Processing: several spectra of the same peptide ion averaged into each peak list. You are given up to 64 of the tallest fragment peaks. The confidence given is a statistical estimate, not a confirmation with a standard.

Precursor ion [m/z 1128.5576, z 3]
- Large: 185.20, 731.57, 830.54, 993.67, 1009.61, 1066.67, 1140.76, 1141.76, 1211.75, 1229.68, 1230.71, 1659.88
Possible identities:
* RVQAYLYDGYWEDIGTIEAFYNANLGITK | 0.90
PTMs: none; Calculated mass: 3382.6510 Da; Share of listed intensity explained: 95%; Bonds covered: 9 of 28
Fragment assignments:
  830.54 y8
  993.67 y9
  1140.76 y10
  1211.75 y11
  731.57 b6
  1009.61 b8
  1066.67 b9
  1229.68 b10
  1659.88 b13
  1141.76 y10+i
  1230.71 b10+i

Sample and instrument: This one is from Zea mays. Method used for fragmentation: HCD. Low-resolution MS/MS; allow 0.5 m/z on fragment masses.